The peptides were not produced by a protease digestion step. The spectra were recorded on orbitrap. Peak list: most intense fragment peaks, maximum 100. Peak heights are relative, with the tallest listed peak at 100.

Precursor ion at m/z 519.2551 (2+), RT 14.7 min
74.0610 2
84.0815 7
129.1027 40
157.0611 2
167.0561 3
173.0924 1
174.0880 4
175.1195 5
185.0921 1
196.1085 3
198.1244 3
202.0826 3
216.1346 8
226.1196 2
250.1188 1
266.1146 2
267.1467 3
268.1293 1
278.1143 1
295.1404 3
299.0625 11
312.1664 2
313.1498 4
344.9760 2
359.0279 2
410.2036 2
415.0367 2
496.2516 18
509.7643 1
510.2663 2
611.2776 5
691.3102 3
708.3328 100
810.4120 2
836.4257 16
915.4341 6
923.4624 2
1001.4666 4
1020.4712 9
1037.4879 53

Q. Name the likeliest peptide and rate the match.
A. NSKPDSAYR, probability 0.99

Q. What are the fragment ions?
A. y6 = 708.3328, y4 = 496.2516, y7 = 836.4257, int SK = 216.1346, K-NH3 immonium = 84.0815, y1 = 175.1195, y5 = 611.2776, a2 = 174.0880, b3-NH3 = 313.1498, b2 = 202.0826, int SK-H2O = 198.1244, y6-NH3 = 691.3102, y8 = 923.4624, b4-NH3 = 410.2036, b3-H2O = 312.1664

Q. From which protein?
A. Fatty acid CoA ligase Acsl3 (ACSL3, O95573), residues 61 to 69.

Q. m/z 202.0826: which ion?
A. For m/z 202.0826, the assignment is b2: the first 2 residues (NS), charge 1+.